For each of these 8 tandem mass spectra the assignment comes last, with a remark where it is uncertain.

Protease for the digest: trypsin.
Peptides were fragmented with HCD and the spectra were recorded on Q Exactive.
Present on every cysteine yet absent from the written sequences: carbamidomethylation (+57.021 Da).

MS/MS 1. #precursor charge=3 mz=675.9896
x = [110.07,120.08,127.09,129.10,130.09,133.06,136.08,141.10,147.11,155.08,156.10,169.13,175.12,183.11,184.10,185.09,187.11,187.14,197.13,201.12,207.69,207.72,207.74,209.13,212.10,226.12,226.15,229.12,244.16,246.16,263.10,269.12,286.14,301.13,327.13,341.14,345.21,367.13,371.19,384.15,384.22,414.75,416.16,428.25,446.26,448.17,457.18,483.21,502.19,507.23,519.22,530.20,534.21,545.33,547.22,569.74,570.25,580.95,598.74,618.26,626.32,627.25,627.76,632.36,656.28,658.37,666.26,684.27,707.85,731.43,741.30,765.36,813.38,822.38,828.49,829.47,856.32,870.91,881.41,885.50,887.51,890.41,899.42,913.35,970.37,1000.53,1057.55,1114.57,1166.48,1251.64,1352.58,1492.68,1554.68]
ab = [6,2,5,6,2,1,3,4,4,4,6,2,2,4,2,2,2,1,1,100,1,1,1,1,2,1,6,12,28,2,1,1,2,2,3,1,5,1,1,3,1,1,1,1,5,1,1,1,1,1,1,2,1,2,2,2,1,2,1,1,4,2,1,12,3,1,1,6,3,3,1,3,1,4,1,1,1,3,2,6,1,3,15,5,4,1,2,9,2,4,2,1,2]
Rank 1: DIGPNDYHGGDGPVSVTTPK (99%)
Modified residues: none; Mass error: +1.5 ppm; Matched intensity: 78%; Cleavages seen: 18 of 19; Measured neutral mass: 2024.947 Da; Stretches of unproven order: D1-I2
Matched peaks: [(147.11, "y1"), (244.16, "y2"), (345.21, "y3"), (446.26, "y4"), (545.33, "y5"), (632.36, "y6"), (731.43, "y7"), (828.49, "y8"), (414.75, "y8++"), (885.50, "y9"), (1000.53, "y10"), (1057.55, "y11"), (1114.57, "y12"), (1251.64, "y13"), (626.32, "y13++"), (707.85, "y14++"), (765.36, "y15++"), (822.38, "y16++"), (870.91, "y17++"), (580.95, "y17+++"), (899.42, "y18++"), (229.12, "b2"), (286.14, "b3"), (129.10, "y1-H2O"), (130.09, "y1-NH3"), (226.15, "y2-H2O"), (428.25, "y4-H2O"), (813.38, "y16-H2O++"), (890.41, "y18-H2O++"), (201.12, "a2"), (127.09, "internal GP-CO"), (155.08, "internal GP"), (169.13, "internal PV-CO"), (187.11, "internal VS"), (197.13, "internal PV"), (212.10, "internal PN"), (269.12, "internal GPN"), (301.13, "internal YH"), (327.13, "internal PND"), (384.15, "internal GPND"), (530.20, "internal NDYH"), (627.25, "internal PNDYH"), (684.27, "internal PNDYHG"), (110.07, "imm. H"), (136.08, "imm. Y")]

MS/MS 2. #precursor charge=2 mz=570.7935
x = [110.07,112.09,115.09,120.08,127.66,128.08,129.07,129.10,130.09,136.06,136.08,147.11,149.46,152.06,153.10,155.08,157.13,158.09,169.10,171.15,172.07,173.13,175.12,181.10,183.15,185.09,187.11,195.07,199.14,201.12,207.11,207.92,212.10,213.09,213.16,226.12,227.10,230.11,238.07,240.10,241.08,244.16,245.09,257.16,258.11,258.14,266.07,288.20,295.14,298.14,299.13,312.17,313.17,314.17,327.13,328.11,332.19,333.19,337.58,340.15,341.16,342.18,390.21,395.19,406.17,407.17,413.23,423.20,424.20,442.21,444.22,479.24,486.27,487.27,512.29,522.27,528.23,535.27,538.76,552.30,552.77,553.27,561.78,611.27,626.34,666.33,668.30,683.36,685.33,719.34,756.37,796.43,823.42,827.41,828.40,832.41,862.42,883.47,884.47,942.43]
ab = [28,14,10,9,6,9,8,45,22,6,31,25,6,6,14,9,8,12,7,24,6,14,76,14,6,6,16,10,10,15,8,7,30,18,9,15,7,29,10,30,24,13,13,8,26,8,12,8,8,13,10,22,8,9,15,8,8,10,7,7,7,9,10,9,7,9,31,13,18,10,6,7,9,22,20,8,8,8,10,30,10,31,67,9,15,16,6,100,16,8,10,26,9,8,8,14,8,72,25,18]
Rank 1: QESLGNVTHR (99%)
Modified residues: none; Mass error: +3.6 ppm; Matched intensity: 44%; Cleavages seen: 8 of 9; Measured neutral mass: 1139.572 Da; Stretches of unproven order: Q1-E2
Matched peaks: [(175.12, "y1"), (312.17, "y2"), (413.23, "y3"), (512.29, "y4"), (626.34, "y5"), (683.36, "y6"), (342.18, "y6++"), (796.43, "y7"), (883.47, "y8"), (258.11, "b2"), (158.09, "y1-NH3"), (666.33, "y6-NH3"), (390.21, "y7-NH3++"), (240.10, "b2-H2O"), (241.08, "b2-NH3"), (327.13, "b3-H2O"), (328.11, "b3-NH3"), (611.27, "b6-H2O"), (230.11, "a2"), (561.78, "p-H2O++"), (172.07, "internal GN"), (173.13, "internal SL-CO"), (201.12, "internal SL"), (258.14, "internal SLG"), (110.07, "imm. H"), (112.09, "imm. R-NH3")]

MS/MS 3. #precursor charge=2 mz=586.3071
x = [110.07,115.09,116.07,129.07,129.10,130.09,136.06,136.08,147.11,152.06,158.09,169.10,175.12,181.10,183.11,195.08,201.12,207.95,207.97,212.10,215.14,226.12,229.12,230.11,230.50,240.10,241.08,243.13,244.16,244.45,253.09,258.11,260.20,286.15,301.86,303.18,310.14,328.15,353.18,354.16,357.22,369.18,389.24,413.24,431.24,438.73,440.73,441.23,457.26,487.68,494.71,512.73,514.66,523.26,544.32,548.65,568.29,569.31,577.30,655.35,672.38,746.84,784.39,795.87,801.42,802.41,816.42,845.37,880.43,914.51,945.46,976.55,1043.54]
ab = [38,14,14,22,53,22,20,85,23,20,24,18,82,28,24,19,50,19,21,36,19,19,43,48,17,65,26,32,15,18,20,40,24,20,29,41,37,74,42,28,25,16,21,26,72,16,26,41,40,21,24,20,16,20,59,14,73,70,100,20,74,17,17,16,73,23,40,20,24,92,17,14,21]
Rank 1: QELEQIQQR (99%)
Modified residues: none; Mass error: +0.3 ppm; Matched intensity: 38%; Cleavages seen: 8 of 8; Measured neutral mass: 1170.600 Da; Stretches of unproven order: none
Matched peaks: [(175.12, "y1"), (303.18, "y2"), (431.24, "y3"), (544.32, "y4"), (672.38, "y5"), (801.42, "y6"), (914.51, "y7"), (1043.54, "y8"), (258.11, "b2"), (158.09, "y1-NH3"), (286.15, "y2-NH3"), (655.35, "y5-NH3"), (784.39, "y6-NH3"), (240.10, "b2-H2O"), (241.08, "b2-NH3"), (353.18, "b3-H2O"), (354.16, "b3-NH3"), (230.11, "a2"), (577.30, "p-H2O++")]

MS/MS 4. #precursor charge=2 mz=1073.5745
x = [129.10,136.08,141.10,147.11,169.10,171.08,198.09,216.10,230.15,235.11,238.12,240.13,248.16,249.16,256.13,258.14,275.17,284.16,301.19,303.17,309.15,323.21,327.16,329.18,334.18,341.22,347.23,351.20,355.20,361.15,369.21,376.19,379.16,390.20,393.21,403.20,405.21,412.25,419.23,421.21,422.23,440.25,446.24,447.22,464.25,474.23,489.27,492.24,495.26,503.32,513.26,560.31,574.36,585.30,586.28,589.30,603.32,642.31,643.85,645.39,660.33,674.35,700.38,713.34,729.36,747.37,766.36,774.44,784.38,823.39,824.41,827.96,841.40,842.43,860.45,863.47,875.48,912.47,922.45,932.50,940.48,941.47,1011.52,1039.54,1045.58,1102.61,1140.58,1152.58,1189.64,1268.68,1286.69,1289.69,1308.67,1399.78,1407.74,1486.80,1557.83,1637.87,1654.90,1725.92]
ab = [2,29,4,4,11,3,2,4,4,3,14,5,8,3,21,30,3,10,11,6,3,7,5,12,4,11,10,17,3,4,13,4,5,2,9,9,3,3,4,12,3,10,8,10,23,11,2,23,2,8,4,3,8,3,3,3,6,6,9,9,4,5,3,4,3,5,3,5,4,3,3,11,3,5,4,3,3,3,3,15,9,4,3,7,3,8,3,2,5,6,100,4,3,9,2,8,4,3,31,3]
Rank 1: SGLYAPASLPSGLGTEAAGVVTK (99%)
Modified residues: none; Mass error: +1.3 ppm; Matched intensity: 71%; Cleavages seen: 19 of 22; Measured neutral mass: 2145.134 Da; Stretches of unproven order: S1-L3, G19-V20
Matched peaks: [(147.11, "y1"), (248.16, "y2"), (347.23, "y3"), (503.32, "y5"), (574.36, "y6"), (645.39, "y7"), (774.44, "y8"), (875.48, "y9"), (932.50, "y10"), (1045.58, "y11"), (1102.61, "y12"), (1189.64, "y13"), (1286.69, "y14"), (643.85, "y14++"), (1399.78, "y15"), (700.38, "y15++"), (1486.80, "y16"), (1557.83, "y17"), (1654.90, "y18"), (827.96, "y18++"), (1725.92, "y19"), (863.47, "y19++"), (258.14, "b3"), (421.21, "b4"), (492.24, "b5"), (589.30, "b6"), (660.33, "b7"), (747.37, "b8"), (860.45, "b9"), (129.10, "y1-H2O"), (1268.68, "y14-H2O"), (1637.87, "y18-NH3"), (240.13, "b3-H2O"), (403.20, "b4-H2O"), (474.23, "b5-H2O"), (729.36, "b8-H2O"), (842.43, "b9-H2O"), (230.15, "a3"), (393.21, "a4"), (464.25, "a5"), (141.10, "internal AP-CO"), (169.10, "internal AP"), (235.11, "internal YA"), (238.12, "internal PAS-H2O"), (256.13, "internal PAS"), (327.16, "internal APAS"), (329.18, "internal GLGT"), (334.18, "internal GLY"), (355.20, "internal LPSG"), (369.21, "internal PASL"), (405.21, "internal GLYA"), (513.26, "internal PSGLGT"), (136.08, "imm. Y")]

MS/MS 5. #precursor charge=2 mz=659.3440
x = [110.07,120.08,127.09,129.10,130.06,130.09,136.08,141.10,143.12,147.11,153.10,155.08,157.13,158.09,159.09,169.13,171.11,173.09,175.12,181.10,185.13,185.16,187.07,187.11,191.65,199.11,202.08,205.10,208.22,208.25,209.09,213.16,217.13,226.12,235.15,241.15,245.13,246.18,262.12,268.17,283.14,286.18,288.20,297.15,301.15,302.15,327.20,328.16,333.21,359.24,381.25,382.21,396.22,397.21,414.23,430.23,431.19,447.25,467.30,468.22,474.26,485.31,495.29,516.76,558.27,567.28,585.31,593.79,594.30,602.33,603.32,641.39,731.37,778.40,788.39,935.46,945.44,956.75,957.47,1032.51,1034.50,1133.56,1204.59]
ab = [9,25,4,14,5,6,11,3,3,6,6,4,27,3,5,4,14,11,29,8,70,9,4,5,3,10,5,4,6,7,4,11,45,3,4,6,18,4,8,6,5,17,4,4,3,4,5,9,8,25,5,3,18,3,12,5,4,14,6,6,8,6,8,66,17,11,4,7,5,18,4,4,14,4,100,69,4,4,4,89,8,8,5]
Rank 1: LATPFGEQDALR (99%)
Modified residues: none; Mass error: +0.7 ppm; Matched intensity: 71%; Cleavages seen: 11 of 11; Measured neutral mass: 1316.673 Da; Stretches of unproven order: none
Matched peaks: [(175.12, "y1"), (288.20, "y2"), (359.24, "y3"), (474.26, "y4"), (602.33, "y5"), (731.37, "y6"), (788.39, "y7"), (935.46, "y8"), (1032.51, "y9"), (516.76, "y9++"), (1133.56, "y10"), (567.28, "y10++"), (1204.59, "y11"), (185.13, "b2"), (286.18, "b3"), (158.09, "y1-NH3"), (558.27, "y10-H2O++"), (593.79, "y11-H2O++"), (268.17, "b3-H2O"), (157.13, "a2"), (155.08, "internal AT-H2O"), (171.11, "internal TP-CO"), (173.09, "internal AT"), (181.10, "internal TP-H2O"), (187.07, "internal GE"), (199.11, "internal TP"), (205.10, "internal FG"), (217.13, "internal PF-CO"), (245.13, "internal PF"), (302.15, "internal PFG"), (431.19, "internal PFGE"), (120.08, "imm. F")]

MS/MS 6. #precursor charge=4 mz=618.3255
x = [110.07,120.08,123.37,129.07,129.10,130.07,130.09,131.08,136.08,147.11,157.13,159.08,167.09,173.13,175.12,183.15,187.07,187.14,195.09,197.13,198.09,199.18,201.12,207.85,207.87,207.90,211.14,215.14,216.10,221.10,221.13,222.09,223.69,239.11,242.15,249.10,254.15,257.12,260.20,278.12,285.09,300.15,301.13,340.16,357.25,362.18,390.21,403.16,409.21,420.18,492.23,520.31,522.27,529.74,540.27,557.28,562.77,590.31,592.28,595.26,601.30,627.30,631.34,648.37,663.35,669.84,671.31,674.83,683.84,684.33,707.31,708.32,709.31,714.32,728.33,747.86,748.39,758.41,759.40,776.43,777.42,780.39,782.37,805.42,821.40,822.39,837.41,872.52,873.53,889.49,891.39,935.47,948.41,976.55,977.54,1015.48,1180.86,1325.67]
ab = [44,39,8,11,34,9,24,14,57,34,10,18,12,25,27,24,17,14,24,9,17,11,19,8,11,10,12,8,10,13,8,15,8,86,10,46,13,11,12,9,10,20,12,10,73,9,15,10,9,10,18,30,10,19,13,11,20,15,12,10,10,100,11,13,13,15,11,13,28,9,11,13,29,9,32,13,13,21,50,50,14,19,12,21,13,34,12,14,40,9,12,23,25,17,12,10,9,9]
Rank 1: THTTVVGHYQELQSIQQYPIK (99%)
Modified residues: none; Mass error: +3.1 ppm; Matched intensity: 41%; Cleavages seen: 13 of 20; Measured neutral mass: 2469.273 Da; Stretches of unproven order: T1-H2, T4-V5, V6-Q10, S14-I15
Matched peaks: [(147.11, "y1"), (260.20, "y2"), (357.25, "y3"), (520.31, "y4"), (648.37, "y5"), (776.43, "y6"), (976.55, "y8"), (239.11, "b2"), (340.16, "b3"), (540.27, "b5"), (562.77, "b10++"), (627.30, "b11++"), (683.84, "b12++"), (747.86, "b13++"), (129.10, "y1-H2O"), (130.09, "y1-NH3"), (631.34, "y5-NH3"), (759.40, "y6-NH3"), (221.10, "b2-H2O"), (522.27, "b5-H2O"), (674.83, "b12-H2O++"), (782.37, "b14-H2O++"), (420.18, "internal QQY"), (110.07, "imm. H"), (136.08, "imm. Y")]

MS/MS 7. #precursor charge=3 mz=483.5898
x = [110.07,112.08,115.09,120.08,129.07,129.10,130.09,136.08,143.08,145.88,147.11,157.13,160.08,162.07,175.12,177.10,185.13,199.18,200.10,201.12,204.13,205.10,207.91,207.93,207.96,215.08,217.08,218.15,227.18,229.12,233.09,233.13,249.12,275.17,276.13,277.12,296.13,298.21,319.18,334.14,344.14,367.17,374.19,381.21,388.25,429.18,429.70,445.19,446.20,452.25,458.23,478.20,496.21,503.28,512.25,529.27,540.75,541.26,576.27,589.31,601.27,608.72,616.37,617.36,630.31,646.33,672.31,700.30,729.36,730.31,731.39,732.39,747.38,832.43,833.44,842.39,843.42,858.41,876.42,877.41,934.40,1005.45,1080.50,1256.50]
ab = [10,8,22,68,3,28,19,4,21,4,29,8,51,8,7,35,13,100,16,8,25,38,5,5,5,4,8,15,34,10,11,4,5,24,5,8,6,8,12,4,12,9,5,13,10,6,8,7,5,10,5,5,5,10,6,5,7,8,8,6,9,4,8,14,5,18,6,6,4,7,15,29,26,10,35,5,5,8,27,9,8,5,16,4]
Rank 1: LIAAGFETGHAYAK (50%); else LLAAGFETGHAYAK (50%)
The sequence fits with Ile and with Leu.
Measured neutral mass: 1447.748 Da
Matched peaks for the first candidate: [(147.11, "y1"), (218.15, "y2"), (381.21, "y3"), (452.25, "y4"), (589.31, "y5"), (646.33, "y6"), (747.38, "y7"), (374.19, "y7++"), (876.42, "y8"), (512.25, "y9++"), (1080.50, "y10"), (540.75, "y10++"), (576.27, "y11++"), (227.18, "b2"), (298.21, "b3"), (129.10, "y1-H2O"), (130.09, "y1-NH3"), (201.12, "y2-NH3"), (729.36, "y7-H2O"), (858.41, "y8-H2O"), (429.70, "y8-H2O++"), (199.18, "a2"), (115.09, "internal AA-CO"), (129.07, "internal AG"), (143.08, "internal AA"), (157.13, "internal IA-CO"), (185.13, "internal IA"), (200.10, "internal AAG"), (249.12, "internal FE-CO"), (276.13, "internal AGF"), (277.12, "internal FE"), (296.13, "internal TGH"), (334.14, "internal GFE"), (367.17, "internal TGHA"), (110.07, "imm. H"), (120.08, "imm. F"), (136.08, "imm. Y"), (541.26, "y10++ iso1")]

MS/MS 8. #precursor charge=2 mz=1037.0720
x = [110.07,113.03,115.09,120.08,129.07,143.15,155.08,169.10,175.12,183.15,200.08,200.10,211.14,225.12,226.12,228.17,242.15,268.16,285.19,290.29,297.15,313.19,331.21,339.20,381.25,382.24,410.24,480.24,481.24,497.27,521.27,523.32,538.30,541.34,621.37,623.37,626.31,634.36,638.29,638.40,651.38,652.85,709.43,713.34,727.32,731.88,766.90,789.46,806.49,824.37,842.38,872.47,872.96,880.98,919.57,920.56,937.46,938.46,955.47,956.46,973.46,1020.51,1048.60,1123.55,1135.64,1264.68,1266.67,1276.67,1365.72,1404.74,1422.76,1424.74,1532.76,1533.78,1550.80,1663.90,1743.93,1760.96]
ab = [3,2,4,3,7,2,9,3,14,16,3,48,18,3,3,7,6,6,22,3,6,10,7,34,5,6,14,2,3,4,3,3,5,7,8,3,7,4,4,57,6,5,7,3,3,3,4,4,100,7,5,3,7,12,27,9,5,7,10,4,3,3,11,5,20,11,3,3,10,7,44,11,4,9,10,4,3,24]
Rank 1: AGALPLQGTESELPAPPLGVR (99%)
Modified residues: none; Mass error: +1.4 ppm; Matched intensity: 79%; Cleavages seen: 17 of 20; Measured neutral mass: 2072.129 Da; Stretches of unproven order: A1-G2, P17-L18, G19-V20
Matched peaks: [(175.12, "y1"), (331.21, "y3"), (541.34, "y5"), (638.40, "y6"), (709.43, "y7"), (806.49, "y8"), (919.57, "y9"), (1048.60, "y10"), (1135.64, "y11"), (1264.68, "y12"), (1365.72, "y13"), (1422.76, "y14"), (1550.80, "y15"), (1663.90, "y16"), (1760.96, "y17"), (880.98, "y17++"), (129.07, "b2"), (200.10, "b3"), (313.19, "b4"), (410.24, "b5"), (523.32, "b6"), (651.38, "b7"), (621.37, "y6-NH3"), (789.46, "y8-NH3"), (1404.74, "y14-H2O"), (1533.78, "y15-NH3"), (766.90, "y15-H2O++"), (1743.93, "y17-NH3"), (872.47, "y17-NH3++"), (634.36, "b7-NH3"), (285.19, "a4"), (382.24, "a5"), (169.10, "internal PA"), (183.15, "internal LP-CO"), (211.14, "internal LP"), (242.15, "internal LQ"), (268.16, "internal PLG"), (339.20, "internal PLQ"), (497.27, "internal PLQGT"), (626.31, "internal PLQGTE"), (872.96, "y17-NH3++ iso1")]